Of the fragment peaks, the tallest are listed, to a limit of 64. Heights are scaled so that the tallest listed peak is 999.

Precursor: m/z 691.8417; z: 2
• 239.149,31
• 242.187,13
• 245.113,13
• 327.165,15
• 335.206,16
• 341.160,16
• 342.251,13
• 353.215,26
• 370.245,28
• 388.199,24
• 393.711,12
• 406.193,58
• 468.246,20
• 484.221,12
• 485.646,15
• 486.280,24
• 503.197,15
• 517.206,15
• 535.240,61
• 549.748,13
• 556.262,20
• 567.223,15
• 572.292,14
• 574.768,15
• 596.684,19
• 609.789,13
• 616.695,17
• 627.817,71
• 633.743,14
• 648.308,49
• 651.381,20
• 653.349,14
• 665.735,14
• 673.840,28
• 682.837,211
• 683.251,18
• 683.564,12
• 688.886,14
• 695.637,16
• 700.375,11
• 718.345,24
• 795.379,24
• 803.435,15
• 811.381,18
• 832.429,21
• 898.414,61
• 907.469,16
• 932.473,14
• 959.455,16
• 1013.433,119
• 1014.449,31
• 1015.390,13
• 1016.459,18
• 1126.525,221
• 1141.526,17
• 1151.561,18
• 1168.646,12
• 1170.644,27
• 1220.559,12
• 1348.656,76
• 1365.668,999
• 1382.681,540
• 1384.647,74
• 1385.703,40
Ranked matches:
* QKLDSYLEGSDK [99%]
Theoretical neutral mass: 1381.6725 Da; Precursor mass error: -2.7 ppm; Share of listed intensity explained: 44%; Bonds covered: 7 of 11; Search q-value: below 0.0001; Protein match: Putative protease (SAMN05444388_101164, A0A1M5FY36); Residues: 257-268; Taxon: Flavobacterium johnsoniae; Order taken from the database: Y6-L7, G9-K12
Interpreted peaks:
y4: 406.19
y5: 535.24
y7: 811.38
y8: 898.41
y9: 1013.43
y10: 1126.53
y11++: 627.82
b3: 370.25
y2-NH3: 245.11
b2-H2O: 239.15
b3-NH3: 353.22
b4-NH3: 468.25
b6-NH3: 718.35
b11-H2O++: 609.79
a3: 342.25
precursor-H2O++: 682.84
precursor: 1382.68

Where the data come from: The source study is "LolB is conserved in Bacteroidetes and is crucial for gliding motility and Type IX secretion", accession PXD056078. Taxon: Flavobacterium johnsoniae. Digestion of the proteins employed trypsin. Spectrometer: timsTOF Pro.